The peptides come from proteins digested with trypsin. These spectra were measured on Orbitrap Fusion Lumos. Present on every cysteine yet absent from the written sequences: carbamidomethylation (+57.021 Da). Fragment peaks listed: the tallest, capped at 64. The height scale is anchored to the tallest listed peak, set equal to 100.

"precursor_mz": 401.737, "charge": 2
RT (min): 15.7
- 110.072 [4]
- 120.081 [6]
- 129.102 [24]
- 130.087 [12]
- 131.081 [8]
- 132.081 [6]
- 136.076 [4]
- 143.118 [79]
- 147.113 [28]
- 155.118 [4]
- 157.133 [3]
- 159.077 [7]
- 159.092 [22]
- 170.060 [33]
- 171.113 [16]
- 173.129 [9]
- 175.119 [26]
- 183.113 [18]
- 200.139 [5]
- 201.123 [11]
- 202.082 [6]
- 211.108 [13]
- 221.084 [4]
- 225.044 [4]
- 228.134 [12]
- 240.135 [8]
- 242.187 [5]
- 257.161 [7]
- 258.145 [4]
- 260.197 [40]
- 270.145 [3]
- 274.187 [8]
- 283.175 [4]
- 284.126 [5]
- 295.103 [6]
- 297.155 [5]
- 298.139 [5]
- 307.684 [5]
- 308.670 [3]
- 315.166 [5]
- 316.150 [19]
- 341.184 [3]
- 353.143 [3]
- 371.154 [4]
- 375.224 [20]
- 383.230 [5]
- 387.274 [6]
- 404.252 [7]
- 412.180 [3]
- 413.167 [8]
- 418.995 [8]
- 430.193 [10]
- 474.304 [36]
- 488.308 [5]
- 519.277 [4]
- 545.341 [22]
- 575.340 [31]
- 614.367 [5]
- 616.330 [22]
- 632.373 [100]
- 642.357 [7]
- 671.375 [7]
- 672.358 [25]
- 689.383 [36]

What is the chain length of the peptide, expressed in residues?
Number of residues: 7.

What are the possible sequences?
LNSIDLK
Estimated probability: 99%
Other candidates: n/a

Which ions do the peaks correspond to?
147.113 (y1), 260.197 (y2), 375.224 (y3), 488.308 (y4), 575.340 (y5), 689.383 (y6), 228.134 (b2), 315.166 (b3), 129.102 (y1-H2O), 130.087 (y1-NH3), 242.187 (y2-H2O), 671.375 (y6-H2O), 672.358 (y6-NH3), 211.108 (b2-NH3), 297.155 (b3-H2O), 298.139 (b3-NH3), 200.139 (a2), 316.150 (int(SID)), 430.193 (int(NSID))

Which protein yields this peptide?
Fe3+-citrate ABC transporter substrate-binding protein (VC_2212, H9L4T3), residues 226 to 232.